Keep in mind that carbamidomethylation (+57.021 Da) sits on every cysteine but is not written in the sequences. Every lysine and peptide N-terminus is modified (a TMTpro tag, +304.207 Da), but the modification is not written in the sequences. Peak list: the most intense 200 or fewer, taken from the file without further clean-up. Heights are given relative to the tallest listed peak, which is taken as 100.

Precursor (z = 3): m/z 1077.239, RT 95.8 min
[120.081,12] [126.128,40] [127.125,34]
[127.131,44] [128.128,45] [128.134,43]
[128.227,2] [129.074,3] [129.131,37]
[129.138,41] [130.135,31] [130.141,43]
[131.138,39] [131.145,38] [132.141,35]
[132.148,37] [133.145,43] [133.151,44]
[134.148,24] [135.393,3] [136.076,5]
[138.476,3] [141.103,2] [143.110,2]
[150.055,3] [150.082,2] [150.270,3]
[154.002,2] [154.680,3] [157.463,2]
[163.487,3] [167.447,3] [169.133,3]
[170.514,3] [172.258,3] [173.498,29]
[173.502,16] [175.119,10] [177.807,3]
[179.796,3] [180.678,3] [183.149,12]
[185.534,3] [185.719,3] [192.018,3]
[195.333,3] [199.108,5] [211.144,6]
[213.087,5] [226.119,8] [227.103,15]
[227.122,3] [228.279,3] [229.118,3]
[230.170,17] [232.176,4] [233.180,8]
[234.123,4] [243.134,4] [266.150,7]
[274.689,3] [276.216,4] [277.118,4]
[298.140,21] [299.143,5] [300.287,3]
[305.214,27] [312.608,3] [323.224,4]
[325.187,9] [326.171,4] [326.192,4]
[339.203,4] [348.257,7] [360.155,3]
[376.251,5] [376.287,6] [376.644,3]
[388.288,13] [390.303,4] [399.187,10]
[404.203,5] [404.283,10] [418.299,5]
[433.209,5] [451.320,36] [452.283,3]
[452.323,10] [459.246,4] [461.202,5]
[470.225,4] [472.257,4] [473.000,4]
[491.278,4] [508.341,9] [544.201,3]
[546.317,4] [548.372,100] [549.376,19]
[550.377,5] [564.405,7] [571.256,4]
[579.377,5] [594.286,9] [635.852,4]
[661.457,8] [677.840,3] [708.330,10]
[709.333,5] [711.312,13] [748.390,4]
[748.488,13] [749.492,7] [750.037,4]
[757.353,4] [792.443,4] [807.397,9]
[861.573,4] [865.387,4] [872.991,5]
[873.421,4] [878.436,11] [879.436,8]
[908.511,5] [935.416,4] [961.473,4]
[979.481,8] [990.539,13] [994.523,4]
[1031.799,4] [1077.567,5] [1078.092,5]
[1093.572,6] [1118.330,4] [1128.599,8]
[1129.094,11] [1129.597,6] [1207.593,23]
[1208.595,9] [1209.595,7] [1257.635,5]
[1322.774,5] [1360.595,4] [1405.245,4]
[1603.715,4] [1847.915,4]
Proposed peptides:
- CENVATLDPINFETPEAYISLPK 0.99
Chemical formula: C133[13C]14H231N29[15N]4O45S; Calculated monoisotopic mass: 3228.6874 Da; Matched intensity: 67%; Bond coverage: 11 of 22; Neutral mass: 3228.695 Da; Order not fixed by the main ion series: C1-E2, L7-D8, P9-Y18
Assignments: y2 at 548.372, tag reporter at 128.128, tag reporter at 127.131, tag reporter at 133.151, tag reporter at 130.141, tag reporter at 128.134, tag reporter at 133.145, tag reporter at 129.138, tag reporter at 126.128, tag reporter at 131.138, tag reporter at 131.145, tag reporter at 132.148, tag reporter at 129.131, y1 at 451.320, tag reporter at 132.141, tag reporter at 127.125, tag reporter at 130.135, tag ion at 305.214, tag reporter at 134.148, b8 at 1207.593, internal PEA at 298.140, y2 iso1 at 549.376, y4 at 748.488, imm. F at 120.081, b5 at 878.436, b3 at 708.330, y1 iso1 at 452.323, internal TPEA at 399.187, internal PIN at 325.187, b8 iso1 at 1208.595, b2 at 594.286, b4 at 807.397, b5 iso1 at 879.436, y3 at 661.457, b6 at 979.481, y4 iso1 at 749.492, b8 iso2 at 1209.595, internal PEAY at 461.202, imm. Y at 136.076, y2 iso2 at 550.377, internal PEA iso1 at 299.143, b3 iso1 at 709.333, internal LDP at 326.171, internal PIN iso1 at 326.192, y5 at 861.573, b6-18 at 961.473, internal PINF at 472.257, y2^2 at 274.689

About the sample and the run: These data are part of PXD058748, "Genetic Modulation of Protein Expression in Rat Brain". The origin of the sample is Rattus norvegicus. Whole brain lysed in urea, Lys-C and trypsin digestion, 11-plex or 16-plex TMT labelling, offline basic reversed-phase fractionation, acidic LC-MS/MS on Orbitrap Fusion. Conditions of this sample: material: whole brain. Enzyme: trypsin. Tandem mass spectra were obtained on Orbitrap Fusion by means of HCD fragmentation.